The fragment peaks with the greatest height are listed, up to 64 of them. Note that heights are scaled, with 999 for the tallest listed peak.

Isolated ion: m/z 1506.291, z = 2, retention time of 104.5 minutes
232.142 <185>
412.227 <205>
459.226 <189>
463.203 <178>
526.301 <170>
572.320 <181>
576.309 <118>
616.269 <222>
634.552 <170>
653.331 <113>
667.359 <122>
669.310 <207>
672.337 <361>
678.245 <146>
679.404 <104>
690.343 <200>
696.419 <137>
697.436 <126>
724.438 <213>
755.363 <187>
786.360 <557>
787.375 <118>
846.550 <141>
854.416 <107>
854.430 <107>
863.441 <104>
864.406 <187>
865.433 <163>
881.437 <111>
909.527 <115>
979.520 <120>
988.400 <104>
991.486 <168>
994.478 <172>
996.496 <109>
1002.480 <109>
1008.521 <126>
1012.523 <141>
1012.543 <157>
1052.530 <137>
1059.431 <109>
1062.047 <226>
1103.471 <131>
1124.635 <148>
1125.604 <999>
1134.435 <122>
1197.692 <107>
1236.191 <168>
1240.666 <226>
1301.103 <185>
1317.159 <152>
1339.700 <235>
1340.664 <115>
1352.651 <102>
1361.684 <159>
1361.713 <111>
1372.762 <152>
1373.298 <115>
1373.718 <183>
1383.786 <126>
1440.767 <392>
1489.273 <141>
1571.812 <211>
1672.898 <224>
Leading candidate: SENVQDLLLLDVTPLSLGIETAGGVM[+15.9949]TPL
Match confidence: 0.75
Alternative assignments: SENVQDLLLLDVTPLSLGIETAGGVMTP[+15.9949]L (0.05)
The site of the modification is ambiguous.
Taxon: Homo sapiens
Observed mass: 3010.567 Da
Identified fragments (best match): 459.226 = y4-18; 576.309 = y5; 672.337 = y7-18; 690.343 = y7; 786.360 = b7; 881.437 = b8-18; 991.486 = y10; 1012.523 = b9; 1125.604 = b10; 1240.666 = b11; 1339.700 = b12; 1361.684 = y14; 1440.767 = b13; 1571.812 = y16; 1672.898 = y17

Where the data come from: Organism(s): Homo sapiens. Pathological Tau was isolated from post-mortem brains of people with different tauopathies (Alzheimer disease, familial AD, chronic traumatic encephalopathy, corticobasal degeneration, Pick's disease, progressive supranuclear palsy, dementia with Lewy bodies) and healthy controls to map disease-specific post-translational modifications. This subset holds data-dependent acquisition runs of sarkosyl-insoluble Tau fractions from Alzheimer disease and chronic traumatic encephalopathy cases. Experimental condition: material: cerebral cortex; clinical group: chronic traumatic encephalopathy; extract: sarkosyl-insoluble fraction. Proteolysis was carried out with trypsin. The experiment used timsTOF Pro as its mass spectrometer.